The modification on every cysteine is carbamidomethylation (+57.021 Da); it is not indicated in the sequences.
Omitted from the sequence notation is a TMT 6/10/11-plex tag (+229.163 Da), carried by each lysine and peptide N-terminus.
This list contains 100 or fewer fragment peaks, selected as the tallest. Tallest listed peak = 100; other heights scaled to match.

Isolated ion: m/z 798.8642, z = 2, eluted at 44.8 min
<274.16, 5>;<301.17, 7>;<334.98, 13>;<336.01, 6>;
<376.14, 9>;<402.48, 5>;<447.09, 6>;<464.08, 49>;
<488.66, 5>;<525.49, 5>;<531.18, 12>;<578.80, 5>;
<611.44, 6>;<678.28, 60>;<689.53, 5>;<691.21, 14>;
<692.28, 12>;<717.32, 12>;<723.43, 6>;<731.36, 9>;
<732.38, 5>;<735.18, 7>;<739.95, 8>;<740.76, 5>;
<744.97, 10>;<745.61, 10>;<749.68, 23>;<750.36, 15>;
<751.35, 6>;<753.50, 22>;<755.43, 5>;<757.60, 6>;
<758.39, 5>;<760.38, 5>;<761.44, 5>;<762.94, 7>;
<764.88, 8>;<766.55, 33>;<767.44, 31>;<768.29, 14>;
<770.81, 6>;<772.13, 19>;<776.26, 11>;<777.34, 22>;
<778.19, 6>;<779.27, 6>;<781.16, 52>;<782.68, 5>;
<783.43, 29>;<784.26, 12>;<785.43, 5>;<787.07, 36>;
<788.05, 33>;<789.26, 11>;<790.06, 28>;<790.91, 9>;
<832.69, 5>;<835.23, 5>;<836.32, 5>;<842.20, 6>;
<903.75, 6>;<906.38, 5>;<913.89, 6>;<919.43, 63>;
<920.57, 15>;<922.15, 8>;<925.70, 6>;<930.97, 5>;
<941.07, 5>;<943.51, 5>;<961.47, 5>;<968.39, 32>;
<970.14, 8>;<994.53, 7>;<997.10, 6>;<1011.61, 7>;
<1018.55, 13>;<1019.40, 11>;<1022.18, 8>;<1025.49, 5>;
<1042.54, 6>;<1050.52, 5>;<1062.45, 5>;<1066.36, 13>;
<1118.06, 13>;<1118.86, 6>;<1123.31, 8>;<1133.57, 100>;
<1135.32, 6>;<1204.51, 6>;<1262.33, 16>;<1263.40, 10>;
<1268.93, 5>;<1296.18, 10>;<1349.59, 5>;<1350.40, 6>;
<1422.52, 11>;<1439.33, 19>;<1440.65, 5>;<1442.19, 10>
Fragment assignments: 301.17 (b1) | 334.98 (y2) | 447.09 (y3-NH3) | 464.08 (y3) | 531.18 (b3) | 678.28 (y5) | 691.21 (b4) | 776.26 (y6-NH3 or a5) | 790.06 (precursor-H2O++) | 906.38 (y7) | 919.43 (b6) | 920.57 (b6 iso1) | 1018.55 (b7) | 1019.40 (b7 iso1) | 1066.36 (y8) | 1133.57 (b8) | 1262.33 (b9) | 1263.40 (b9 iso1) | 1422.52 (b10)
Putative IDs:
1. ATECLDVDECR [confident]
Mods: only the fixed ones | Chemical formula: C60[13C]4H106N17[15N]O25S2 | Monoisotopic mass: 1595.7122 Da | Precursor mass error: +1.0 ppm | Explained intensity: 36% | Backbone bonds with an ion: 8 of 10 | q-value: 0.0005 | Protein match: Latent-transforming growth factor beta-binding protein 4 (Ltbp4, Q8K4G1) | Species: Mus musculus | Residues the ladder does not order: T2-E3, L5-D6

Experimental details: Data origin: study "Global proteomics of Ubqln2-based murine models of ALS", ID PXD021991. Species listed for the study: Homo sapiens and Mus musculus. Sample details: material: hippocampus; tmt channels: Ubqln2 knockout and wild type littermates mixed; method: TMT10-plex SPS-MS3, Orbitrap Fusion; fraction: 4. The sample was digested using trypsin. Fragmentation mode: CID. Expect fragment mass errors of up to 0.5 m/z.